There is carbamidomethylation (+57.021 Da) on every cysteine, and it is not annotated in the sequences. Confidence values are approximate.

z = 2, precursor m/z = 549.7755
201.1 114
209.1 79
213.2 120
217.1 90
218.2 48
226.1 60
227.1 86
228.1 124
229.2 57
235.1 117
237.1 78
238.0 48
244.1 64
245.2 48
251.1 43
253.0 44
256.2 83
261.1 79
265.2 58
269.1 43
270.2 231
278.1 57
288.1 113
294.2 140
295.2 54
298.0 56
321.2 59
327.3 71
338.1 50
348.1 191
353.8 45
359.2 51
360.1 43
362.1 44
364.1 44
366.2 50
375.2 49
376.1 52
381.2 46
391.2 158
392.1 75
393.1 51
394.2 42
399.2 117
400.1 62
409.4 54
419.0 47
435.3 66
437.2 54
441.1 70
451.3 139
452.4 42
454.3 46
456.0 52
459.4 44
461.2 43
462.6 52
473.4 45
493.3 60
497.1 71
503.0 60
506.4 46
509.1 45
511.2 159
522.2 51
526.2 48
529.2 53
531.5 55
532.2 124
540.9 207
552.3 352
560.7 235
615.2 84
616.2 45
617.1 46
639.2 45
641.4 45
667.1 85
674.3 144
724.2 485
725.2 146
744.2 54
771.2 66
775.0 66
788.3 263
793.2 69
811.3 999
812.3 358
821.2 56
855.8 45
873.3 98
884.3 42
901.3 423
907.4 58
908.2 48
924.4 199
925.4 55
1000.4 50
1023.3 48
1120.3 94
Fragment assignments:
y2+ +YR 338.1
y3+ +L 451.3
y4+ +T 552.3
y5+ +D 667.1
y6+ +G 724.2
y7+ +S 811.3
b3+ +SSL 288.1
b4+ +S 375.2
b3-H2O+ 270.2
b6-H2O+ 529.2
y8+ or b9+ 924.4
precursor-H2O++ 540.9
y3+ 13C 452.4
y6+ 13C 725.2
y7+ 13C 812.3
What it could be:
1. SSLSGDTLYR [0.99]
PTMs: none | Theoretical neutral mass: 1097.5353 Da | Explained intensity: 35% | Backbone bonds with an ion: 6 of 9 | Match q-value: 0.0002 | Protein match: Polyketide synthase PksM (pksM, P40872) | Precursor neutral mass: 1097.536 Da

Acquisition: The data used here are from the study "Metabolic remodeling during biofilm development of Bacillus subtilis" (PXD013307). The specimen is from Bacillus subtilis subsp. subtilis NCIB 3610 = ATCC 6051 = DSM 10. Conditions of this sample: strain: NCIB 3610; material: pellicle biofilm cells; time: 28 h. Proteins were cut into peptides with trypsin. Fragmented using HCD. MS2 resolution: low (0.5 m/z tolerance).